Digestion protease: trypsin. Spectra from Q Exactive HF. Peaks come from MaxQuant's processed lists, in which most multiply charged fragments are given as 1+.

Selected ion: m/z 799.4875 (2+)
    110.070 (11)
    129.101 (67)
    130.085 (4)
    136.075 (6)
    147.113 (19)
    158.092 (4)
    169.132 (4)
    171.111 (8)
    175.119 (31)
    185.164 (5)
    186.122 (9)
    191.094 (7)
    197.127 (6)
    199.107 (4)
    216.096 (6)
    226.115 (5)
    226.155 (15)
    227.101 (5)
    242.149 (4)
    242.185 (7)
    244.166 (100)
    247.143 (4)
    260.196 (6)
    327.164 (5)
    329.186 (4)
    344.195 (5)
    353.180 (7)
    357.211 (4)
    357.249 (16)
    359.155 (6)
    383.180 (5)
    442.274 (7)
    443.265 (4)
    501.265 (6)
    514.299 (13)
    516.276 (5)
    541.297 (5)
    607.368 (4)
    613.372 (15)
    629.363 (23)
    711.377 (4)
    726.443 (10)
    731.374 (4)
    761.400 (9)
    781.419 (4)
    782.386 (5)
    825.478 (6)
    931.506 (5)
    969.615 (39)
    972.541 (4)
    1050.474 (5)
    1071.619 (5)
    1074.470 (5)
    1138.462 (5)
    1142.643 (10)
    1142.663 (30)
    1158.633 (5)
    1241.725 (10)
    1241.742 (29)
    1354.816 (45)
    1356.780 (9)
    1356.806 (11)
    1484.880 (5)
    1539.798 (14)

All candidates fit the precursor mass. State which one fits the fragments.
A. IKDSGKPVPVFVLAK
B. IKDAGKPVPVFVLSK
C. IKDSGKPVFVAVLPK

C
b and y ions matched in the spectrum: 11 for A, 8 for B and 18 for C.

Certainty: near certain, 99%
Annotation: 244.17 = y2 | 129.10 = y1-H2O | 1354.82 = b13 | 969.62 = y9 | 1142.66 = b11 | 1241.74 = y12 | 629.36 = b6 | 147.11 = y1 | 357.25 = y3 | 613.37 = internal PVFVAV | 226.16 = y2-H2O | 514.30 = internal PVFVA | 1241.73 = b12 | 726.44 = b14(2+) | 186.12 = internal GK | 1356.78 = y13 | 171.11 = internal VA | 242.19 = b2 | 197.13 = internal PV | 825.48 = b8 | 501.27 = b5 | 1484.88 = y14 | 344.20 = internal PVF | 1071.62 = b10 | 130.09 = y1-NH3 | 169.13 = internal PV-CO | 443.27 = internal PVFV | 247.14 = internal VF | 357.21 = b3 | 972.54 = b9